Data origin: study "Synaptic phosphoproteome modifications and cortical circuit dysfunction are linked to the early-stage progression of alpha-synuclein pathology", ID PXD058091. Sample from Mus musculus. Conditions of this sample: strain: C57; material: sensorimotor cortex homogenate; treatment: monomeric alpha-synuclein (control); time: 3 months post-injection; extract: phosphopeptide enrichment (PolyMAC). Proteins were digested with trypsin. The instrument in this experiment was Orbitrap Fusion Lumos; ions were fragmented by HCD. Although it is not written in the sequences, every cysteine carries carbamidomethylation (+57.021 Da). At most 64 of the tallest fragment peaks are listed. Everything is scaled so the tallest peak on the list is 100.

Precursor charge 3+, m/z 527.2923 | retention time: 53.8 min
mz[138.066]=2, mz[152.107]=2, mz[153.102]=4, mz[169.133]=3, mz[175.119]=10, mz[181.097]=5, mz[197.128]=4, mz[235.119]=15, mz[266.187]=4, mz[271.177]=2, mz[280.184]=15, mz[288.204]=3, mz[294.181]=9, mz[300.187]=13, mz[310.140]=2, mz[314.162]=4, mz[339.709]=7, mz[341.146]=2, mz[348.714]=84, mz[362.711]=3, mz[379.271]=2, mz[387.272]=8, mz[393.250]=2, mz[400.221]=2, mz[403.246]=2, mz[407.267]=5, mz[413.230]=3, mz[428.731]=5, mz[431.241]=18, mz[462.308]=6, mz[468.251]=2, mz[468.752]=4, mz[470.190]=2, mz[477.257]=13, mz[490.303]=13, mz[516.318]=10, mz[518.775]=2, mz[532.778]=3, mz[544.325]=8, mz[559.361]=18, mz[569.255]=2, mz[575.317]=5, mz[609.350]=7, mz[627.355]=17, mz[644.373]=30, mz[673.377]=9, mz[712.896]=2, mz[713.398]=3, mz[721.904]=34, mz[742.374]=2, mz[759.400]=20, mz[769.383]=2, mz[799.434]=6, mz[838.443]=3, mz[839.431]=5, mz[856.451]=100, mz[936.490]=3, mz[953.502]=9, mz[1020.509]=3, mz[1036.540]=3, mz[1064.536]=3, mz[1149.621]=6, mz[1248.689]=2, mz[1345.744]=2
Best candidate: HPPVLT(-h2o)PPDQEVIR - 90%
Modified residues: dehydration on T6; Elemental formula: C72H114N20O20; Theoretical neutral mass: 1578.8518 Da; Error: +2.1 ppm; Share of listed intensity explained: 72%; Bond coverage: 13 of 13; Protein match: Isoform Beta-II of Protein kinase C beta type (Prkcb, P68404-2); Protein positions: 636-649; Observed mass: 1578.855 Da
Marked peaks: {"y7": 856.451, "y13^2+": 721.904, "y5": 644.373, "y6": 759.400, "b4": 431.241, "b6": 627.355, "b2": 235.119, "PPVLT(-h2o) internal": 490.303, "y8^2+": 477.257, "y4": 516.318, "y1": 175.119, "y12^2+": 673.377, "y8": 953.502, "PPV internal": 294.181, "y3": 387.272, "b5": 544.325, "b6-H2O": 609.350, "y10": 1149.621, "y10^2+": 575.317, "y7-NH3": 839.431, "y7^2+": 428.731, "PPVL internal": 407.267, "T(-h2o)P internal": 181.097, "b9^2+": 468.752, "PV internal": 197.128, "b3-H2O": 314.162, "T(-h2o)P-CO internal": 153.102, "b4-H2O": 413.230, "y2": 288.204, "PV-CO internal": 169.133, "b7^2+": 362.711, "y7-H2O": 838.443, "y13-NH3^2+": 713.398, "b10^2+": 532.778, "b9": 936.490, "y9": 1036.540, "y8-H2O^2+": 468.251, "PVLT(-h2o) internal": 393.250, "PDQE internal": 470.190, "a4": 403.246, "y9^2+": 518.775, "y13-H2O^2+": 712.896, "y11": 1248.689, "PDQEV internal": 569.255, "y2-NH3": 271.177, "y12": 1345.744, "y6-NH3": 742.374, "PPD internal": 310.140, "PDQ internal": 341.146}